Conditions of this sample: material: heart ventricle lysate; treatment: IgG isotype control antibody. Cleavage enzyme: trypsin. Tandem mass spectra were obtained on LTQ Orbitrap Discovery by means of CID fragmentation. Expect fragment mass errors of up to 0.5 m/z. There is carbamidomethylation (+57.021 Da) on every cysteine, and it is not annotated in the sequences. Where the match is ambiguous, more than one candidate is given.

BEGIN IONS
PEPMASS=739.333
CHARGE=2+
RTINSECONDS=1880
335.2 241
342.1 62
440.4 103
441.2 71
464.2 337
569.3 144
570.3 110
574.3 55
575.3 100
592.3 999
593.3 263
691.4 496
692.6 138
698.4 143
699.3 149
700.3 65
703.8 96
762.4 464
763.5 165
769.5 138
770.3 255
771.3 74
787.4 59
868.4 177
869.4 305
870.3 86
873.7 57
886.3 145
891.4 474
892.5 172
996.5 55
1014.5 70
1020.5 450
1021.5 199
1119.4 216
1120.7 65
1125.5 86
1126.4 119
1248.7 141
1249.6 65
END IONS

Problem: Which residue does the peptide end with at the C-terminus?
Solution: Arginine (R)

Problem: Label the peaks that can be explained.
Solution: 335.2 [y2] | 342.1 [b3-NH3] | 440.4 [b4-H2O] | 464.2 [y3] | 569.3 [b5-H2O] | 574.3 [y4-H2O] | 575.3 [y4-NH3] | 592.3 [y4] | 593.3 [y4+i] | 691.4 [y5] | 692.6 [y5+i] | 698.4 [b6-H2O] | 699.3 [b6-NH3] | 700.3 [b6-NH3+i] | 762.4 [y6] | 763.5 [y6+i] | 769.5 [b7-H2O] | 770.3 [b7-NH3] | 771.3 [b7-NH3+i] | 787.4 [b7] | 868.4 [b8-H2O] | 869.4 [b8-NH3] | 870.3 [b8-NH3+i] | 886.3 [b8] | 891.4 [y7] | 892.5 [y7+i] | 996.5 [b9-H2O] | 1014.5 [b9] | 1020.5 [y8] | 1021.5 [y8+i] | 1119.4 [y9] | 1125.5 [b10-H2O] | 1248.7 [y10] | 1249.6 [y10+i]

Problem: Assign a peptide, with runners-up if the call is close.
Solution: QTEVEEAVQECR [99%]

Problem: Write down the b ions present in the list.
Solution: b7, b8 and b9.

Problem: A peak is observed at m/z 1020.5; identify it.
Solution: It is y8 at m/z 1020.5: the last 8 residues (EEAVQECR), charge 1+.

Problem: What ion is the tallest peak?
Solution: The peak at m/z 592.3 is y4: the last 4 residues (QECR), charge 1+.